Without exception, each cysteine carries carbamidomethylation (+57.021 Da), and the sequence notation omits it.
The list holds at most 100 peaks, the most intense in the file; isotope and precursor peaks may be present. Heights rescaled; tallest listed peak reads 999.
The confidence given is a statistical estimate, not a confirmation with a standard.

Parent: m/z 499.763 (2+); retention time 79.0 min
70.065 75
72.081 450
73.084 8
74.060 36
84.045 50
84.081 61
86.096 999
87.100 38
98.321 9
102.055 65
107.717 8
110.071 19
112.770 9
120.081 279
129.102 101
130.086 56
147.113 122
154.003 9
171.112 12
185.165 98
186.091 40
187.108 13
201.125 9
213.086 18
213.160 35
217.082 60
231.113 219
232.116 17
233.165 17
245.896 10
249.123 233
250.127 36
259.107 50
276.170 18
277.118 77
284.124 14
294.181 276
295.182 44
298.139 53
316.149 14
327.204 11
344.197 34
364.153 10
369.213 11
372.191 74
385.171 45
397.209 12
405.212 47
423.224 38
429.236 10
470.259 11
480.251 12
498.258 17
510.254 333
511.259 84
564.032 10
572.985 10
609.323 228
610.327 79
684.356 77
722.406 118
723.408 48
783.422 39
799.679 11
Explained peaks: 147.113: y(1) +K, 294.181: y(2) +F, 423.224: y(3) +E, 510.254: y(4) +S, 609.323: y(5) +V, 722.406: y(6) +L, 277.118: b(2) +EF, 129.102: y(1)-H2O, 130.086: y(1)-NH3, 276.170: y(2)-H2O, 405.212: y(3)-H2O, 259.107: b(2)-H2O, 372.191: b(3)-H2O, 102.055: a(1), 249.123: a(2), 185.165: internal LV-CO, 187.108: internal VS, 213.160: internal LV, 217.082: internal SE, 298.139: internal VSE-H2O, 316.149: internal VSE, 364.153: internal SEF, 429.236: internal LVSE, 72.081: imm V, 84.045: imm E-H2O, 84.081: imm K-NH3, 86.096: imm L/I, 120.081: imm F, 73.084: imm V isotope, 87.100: imm L/I isotope, 250.127: a(2) isotope, 295.182: y(2) isotope, 511.259: y(4) isotope, 610.327: y(5) isotope, 723.408: y(6) isotope
Plausible peptides:
- EFLVSEFK | 0.99
Mods: none | Molecular formula: C48H71N9O14 | Monoisotopic mass: 997.5120 Da | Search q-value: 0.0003 | From protein: Aminodeoxyfutalosine nucleosidase (mtnN, O24915) | Taxon: Helicobacter pylori | Neutral mass: 997.511 Da

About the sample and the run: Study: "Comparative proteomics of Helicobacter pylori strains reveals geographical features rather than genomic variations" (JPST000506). The study profiles the whole proteomes of 7 Helicobacter pylori strains by LC-MS/MS. It searches the data against a non-redundant tryptic peptide database built from 52 sequenced H. pylori genomes, so that strains without a sequenced genome can also be analysed. Strains are clustered by proteome profile and compared with genome-based clustering, and phosphorylation sites are identified. Sample details: organism: Helicobacter pylori. enzyme=trypsin.